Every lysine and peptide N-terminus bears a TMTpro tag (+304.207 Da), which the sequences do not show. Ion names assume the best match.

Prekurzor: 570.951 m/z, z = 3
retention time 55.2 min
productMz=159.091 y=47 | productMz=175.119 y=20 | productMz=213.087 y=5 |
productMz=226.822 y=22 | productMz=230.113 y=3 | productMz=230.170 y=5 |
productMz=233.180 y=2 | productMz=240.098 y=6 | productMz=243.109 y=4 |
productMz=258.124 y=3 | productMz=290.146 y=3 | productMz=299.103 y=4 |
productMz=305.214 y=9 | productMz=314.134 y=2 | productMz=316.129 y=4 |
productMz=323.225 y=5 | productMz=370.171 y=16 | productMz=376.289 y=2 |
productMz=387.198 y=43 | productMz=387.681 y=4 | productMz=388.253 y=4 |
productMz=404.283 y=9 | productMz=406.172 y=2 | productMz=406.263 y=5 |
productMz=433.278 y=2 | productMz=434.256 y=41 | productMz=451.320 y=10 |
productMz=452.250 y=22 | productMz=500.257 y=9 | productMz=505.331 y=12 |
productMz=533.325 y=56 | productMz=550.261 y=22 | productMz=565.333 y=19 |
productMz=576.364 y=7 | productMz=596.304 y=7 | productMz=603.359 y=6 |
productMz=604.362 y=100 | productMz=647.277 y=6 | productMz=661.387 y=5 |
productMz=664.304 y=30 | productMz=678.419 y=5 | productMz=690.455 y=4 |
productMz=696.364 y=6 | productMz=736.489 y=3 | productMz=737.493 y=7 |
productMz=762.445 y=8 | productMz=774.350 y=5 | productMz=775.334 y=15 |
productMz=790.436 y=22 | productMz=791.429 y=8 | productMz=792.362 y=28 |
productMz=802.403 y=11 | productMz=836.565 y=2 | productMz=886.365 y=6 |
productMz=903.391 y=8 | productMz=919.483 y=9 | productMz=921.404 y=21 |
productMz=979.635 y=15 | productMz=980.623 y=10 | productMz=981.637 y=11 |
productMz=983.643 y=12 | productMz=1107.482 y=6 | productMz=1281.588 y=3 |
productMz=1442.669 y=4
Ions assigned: 159.091 immonium W, 175.119 y_1+, 213.087 PD internal, 243.109 QN internal, 258.124 AW internal, 290.146 y_2+, 305.214 whole tag, 316.129 WE internal, 370.171 y_3-NH3+, 387.198 y_3+, 387.681 y_6-H2O++, 406.172 QNY internal, 406.263 a_1+, 434.256 b_1+, 505.331 a_2+, 533.325 b_2+, 550.261 y_4+, 576.364 a_3+, 604.362 b_3+, 647.277 y_5-NH3+, 664.304 y_5+, 762.445 a_4+, 774.350 y_6-H2O+, 775.334 y_6-NH3+, 790.436 b_4+, 792.362 y_6+, 903.391 y_7-H2O+, 919.483 b_5+, 921.404 y_7+, 1107.482 y_8+
Top hit: EVAWEQNYPDR (0.99)
Modified residues: only the fixed ones
Elemental formula: C70[13C]7H112N18[15N]2O24
Theoretical neutral mass: 1709.8334 Da
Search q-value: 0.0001
Observed mass: 1709.831 Da

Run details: Cleavage enzyme: trypsin. Tandem mass spectra were obtained on Orbitrap Fusion Lumos.